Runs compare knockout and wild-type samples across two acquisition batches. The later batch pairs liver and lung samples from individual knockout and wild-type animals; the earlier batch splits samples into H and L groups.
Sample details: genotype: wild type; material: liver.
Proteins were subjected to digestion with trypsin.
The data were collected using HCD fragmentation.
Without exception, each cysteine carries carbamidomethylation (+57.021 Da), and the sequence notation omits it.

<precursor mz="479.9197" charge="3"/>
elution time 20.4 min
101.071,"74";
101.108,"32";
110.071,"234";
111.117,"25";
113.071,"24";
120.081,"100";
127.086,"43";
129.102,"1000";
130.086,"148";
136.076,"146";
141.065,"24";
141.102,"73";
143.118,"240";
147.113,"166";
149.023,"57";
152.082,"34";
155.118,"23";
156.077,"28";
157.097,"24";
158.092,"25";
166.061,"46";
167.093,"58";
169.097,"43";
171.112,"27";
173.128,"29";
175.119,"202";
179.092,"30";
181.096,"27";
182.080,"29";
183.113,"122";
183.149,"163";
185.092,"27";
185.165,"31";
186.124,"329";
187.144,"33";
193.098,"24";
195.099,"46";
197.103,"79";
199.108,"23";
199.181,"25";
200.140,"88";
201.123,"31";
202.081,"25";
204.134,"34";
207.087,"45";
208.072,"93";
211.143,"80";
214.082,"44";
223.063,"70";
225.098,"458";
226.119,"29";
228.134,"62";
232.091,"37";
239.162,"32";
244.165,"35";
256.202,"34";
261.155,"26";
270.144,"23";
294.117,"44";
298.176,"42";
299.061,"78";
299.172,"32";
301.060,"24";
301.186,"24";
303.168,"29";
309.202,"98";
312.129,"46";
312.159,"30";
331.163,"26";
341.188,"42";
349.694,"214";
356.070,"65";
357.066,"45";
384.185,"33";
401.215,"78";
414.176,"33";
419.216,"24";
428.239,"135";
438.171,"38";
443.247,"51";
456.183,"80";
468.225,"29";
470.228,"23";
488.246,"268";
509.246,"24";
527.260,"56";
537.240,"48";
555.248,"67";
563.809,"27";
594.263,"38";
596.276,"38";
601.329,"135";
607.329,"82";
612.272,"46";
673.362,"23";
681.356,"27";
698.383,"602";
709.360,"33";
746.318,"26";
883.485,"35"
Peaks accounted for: y1 (175.119); y3 (401.215); y4 (488.246); y5 (601.329); y6 (698.383); y6²⁺ (349.694); y11²⁺ (563.809); y12²⁺ (607.329); b2 (225.098); b3 (312.129); b5 (456.183); b6 (555.248); b7 (612.272); b9²⁺ (419.216); y1-NH3 (158.092); y3-NH3 (384.185); y6-NH3 (681.356); b2-H2O (207.087); b3-H2O (294.117); b5-H2O (438.171); b6-H2O (537.240); b7-H2O (594.263); a2 (197.103); int. SSG-H2O (214.082); int. SSG (232.091); int. PLS (298.176); int. SSGV (331.163); Imm-K (101.108); Imm-H (110.071)
Best hit: SHSSGVGKPLSPER, probability 99%
Mods: none
Elemental formula: C60H100N20O21
Calculated mass: 1436.7372 Da
Precursor error: +0.1 ppm
Backbone bonds with an ion: 10 of 13
Observed mass: 1436.737 Da